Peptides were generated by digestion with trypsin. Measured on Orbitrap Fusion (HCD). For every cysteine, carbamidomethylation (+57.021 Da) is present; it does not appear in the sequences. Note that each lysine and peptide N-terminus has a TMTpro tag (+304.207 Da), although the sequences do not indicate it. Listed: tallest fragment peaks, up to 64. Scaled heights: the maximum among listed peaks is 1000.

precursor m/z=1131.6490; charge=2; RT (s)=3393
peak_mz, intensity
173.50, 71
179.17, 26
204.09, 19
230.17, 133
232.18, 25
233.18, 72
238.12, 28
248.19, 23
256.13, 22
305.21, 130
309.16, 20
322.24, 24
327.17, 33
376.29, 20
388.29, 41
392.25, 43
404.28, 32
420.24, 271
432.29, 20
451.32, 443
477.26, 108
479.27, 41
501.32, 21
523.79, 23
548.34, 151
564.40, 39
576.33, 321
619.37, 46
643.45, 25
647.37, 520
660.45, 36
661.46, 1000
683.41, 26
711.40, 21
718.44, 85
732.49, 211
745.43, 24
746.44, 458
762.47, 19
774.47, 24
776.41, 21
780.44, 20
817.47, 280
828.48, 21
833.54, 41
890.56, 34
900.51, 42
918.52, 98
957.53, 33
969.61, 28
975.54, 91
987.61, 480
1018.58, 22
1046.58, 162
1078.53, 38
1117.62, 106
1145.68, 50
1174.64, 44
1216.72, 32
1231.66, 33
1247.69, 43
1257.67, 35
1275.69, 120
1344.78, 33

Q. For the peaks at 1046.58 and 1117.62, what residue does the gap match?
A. Spacing 71.04 -> alanine (A), residue mass 71.04.

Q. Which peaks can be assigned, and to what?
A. y1 (451.32), y2 (564.40), y3 (661.46), y4 (732.49), y5 (833.54), y6 (890.56), y7 (987.61), y9 (1145.68), y10 (1216.72), y12 (1344.78), b1 (420.24), b2 (477.26), b3 (576.33), b4 (647.37), b5 (746.44), b6 (817.47), b7 (918.52), b8 (975.54), b9 (1046.58), b10 (1117.62), b11 (1174.64), b12 (1275.69), y3-H2O (643.45), y7-H2O (969.61), b7-H2O (900.51), b8-H2O (957.53), b12-H2O (1257.67), a1 (392.25), a3 (548.34), a4 (619.37), a5 (718.44), a9 (1018.58), a12 (1247.69), int GTP-H2O (238.12), int GTP (256.13), int AGTP (327.17), tag ion (305.21)

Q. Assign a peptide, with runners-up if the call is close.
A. {"DGVAVATGAAGTPGTAPLK": 0.99}

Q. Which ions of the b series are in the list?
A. b1, b2, b3, b4, b5, b6, b7, b8, b9, b10, b11 and b12.